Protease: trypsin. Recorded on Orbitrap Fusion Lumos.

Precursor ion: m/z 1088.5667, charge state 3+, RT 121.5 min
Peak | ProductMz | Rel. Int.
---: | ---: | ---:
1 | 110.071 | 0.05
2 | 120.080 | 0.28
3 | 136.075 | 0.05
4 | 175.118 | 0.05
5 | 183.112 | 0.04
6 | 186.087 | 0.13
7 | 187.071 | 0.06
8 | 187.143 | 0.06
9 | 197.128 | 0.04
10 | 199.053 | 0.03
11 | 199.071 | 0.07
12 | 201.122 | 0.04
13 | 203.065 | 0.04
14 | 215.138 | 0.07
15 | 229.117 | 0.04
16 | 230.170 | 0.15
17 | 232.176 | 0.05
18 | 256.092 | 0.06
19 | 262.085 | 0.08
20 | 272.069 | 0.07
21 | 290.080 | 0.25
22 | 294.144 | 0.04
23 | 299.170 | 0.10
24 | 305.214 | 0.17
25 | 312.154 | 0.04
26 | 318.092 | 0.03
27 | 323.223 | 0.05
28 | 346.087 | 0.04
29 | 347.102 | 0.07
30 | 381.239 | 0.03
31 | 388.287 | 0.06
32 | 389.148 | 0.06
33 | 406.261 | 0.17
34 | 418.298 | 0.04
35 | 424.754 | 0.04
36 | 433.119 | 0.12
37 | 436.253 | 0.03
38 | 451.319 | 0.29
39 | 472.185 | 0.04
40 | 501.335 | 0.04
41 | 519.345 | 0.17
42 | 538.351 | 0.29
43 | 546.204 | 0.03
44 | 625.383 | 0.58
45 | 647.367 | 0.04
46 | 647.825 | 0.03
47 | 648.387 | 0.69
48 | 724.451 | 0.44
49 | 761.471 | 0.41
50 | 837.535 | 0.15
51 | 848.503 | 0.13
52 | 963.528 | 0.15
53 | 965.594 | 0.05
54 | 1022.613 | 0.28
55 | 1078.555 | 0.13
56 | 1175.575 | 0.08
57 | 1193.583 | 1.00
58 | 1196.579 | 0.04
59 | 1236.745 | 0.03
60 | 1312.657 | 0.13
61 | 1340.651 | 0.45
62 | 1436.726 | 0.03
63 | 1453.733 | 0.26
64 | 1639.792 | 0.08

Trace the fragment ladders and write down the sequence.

The precursor sits at m/z 1088.5667 with charge 3+, so the neutral mass is 3262.678 Da.

For the y series, read from the C-terminus and start from water plus a proton (19.018):
y1 451.319: +432.301 = K(+304.21)
y2 538.351: +87.032 = S
y3 625.383: +87.032 = S
y4 724.451: +99.068 = V
y5 837.535: +113.084 = L/I
y6 965.594: +128.059 = Q
y7 1022.613: +57.019 = G
y9 1236.745: +214.132 = maybe L/I + T; order not shown
Gap from the last y ion to MH+: 2026.94 = a gap that this step does not resolve

Stepping through the b ions from the N-terminus, beginning from a proton (1.007):
b1 406.261: +405.254 = T with the terminal +304.21
b2 519.345: +113.084 = L/I
b3 648.387: +129.042 = E
b4 761.471: +113.084 = L/I
b5 848.503: +87.032 = S
b6 963.528: +115.025 = D
b7 1078.555: +115.027 = D
b8 1193.583: +115.028 = D
b9 1340.651: +147.068 = F
b10 1453.733: +113.082 = L/I
b12 1639.792: +186.059 = maybe A + D, or E + G; order not shown

The complement of y 1236.745 lies 388.16 from b 1639.792: a gap that this step does not resolve

Combined: (tmtpro)-TLELSDDDFL[186.059 Da][388.16 Da][214.132 Da]GQLVSSK(tmtpro). These steps give only the mass of each gap. Each L may be isoleucine.

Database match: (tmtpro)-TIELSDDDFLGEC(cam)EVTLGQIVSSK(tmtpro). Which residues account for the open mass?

GE weighs 186.064, for the gap of 186.059.
C(cam)EV weighs 388.142, for the gap of 388.16.
TL weighs 214.132, for the gap of 214.132.
The whole peptide comes to 3262.678 Da, against 3262.678 measured.

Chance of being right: 99%
What each peak is: 451.319 y1 +K(tmtpro), 538.351 y2 +S, 625.383 y3 +S, 724.451 y4 +V, 837.535 y5 +I, 965.594 y6 +Q, 1022.613 y7 +G, 1236.745 y9 +TL, 406.261 b1 +(tmtpro)-T, 519.345 b2 +I, 648.387 b3 +E, 761.471 b4 +L, 848.503 b5 +S, 963.528 b6 +D, 1078.555 b7 +D, 1193.583 b8 +D, 1340.651 b9 +F, 1453.733 b10 +L, 1639.792 b12 +GE, 501.335 b2-H2O, 1175.575 b8-H2O, 1312.657 a9, 183.112 int. LS-H2O, 186.087 int. GQ, 187.071 int. GE, 187.143 int. TL-CO, 197.128 int. TL-H2O, 201.122 int. LS, 203.065 int. SD, 215.138 int. TL, 229.117 int. EV, 262.085 int. EC(cam)-CO, 272.069 int. EC(cam)-H2O, 290.080 int. EC(cam), 299.170 int. LGQ, 318.092 int. SDD, 346.087 int. DDD, 347.102 int. GEC(cam), 389.148 int. C(cam)EV, 433.119 int. SDDD, 120.080 imm F, 305.214 tag ion